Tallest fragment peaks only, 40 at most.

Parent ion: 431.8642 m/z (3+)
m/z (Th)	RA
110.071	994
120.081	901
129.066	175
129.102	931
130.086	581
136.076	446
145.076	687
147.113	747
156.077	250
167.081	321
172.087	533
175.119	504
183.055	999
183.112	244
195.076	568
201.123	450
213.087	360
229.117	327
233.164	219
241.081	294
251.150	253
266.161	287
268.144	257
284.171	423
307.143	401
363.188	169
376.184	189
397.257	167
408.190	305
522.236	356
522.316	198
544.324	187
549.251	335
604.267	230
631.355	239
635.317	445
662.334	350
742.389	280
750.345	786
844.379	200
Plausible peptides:
- EEEM(ox)QSFLHK: confident
Elemental formula: C55H84N14O20S; Monoisotopic mass: 1292.5707 Da; Mass error: +0.1 ppm; Cleavages seen: 5 of 9; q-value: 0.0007; Observed mass: 1292.571 Da; Stretches of unproven order: E1-Q5
Fragment annotation:
110.071 → imm(H)
120.081 → imm(F)
129.102 → y_1-18
130.086 → y_1-17
147.113 → y_1
241.081 → b_2-18
266.161 → y_2-18
284.171 → y_2
397.257 → y_3
544.324 → y_4
631.355 → y_5
742.389 → y_6-17

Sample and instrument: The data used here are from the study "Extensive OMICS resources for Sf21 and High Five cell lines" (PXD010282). Species listed for the study: Spodoptera frugiperda and Trichoplusia ni. Experimental condition: strain: Sf21; material: cells; extract: tryptic peptides, high pH reversed-phase prefractionated; method: MaxQuant Andromeda peak list, HCD FTMS. Protease: trypsin. Fragment peaks have been charge-reduced to 1+ wherever their charge could be determined.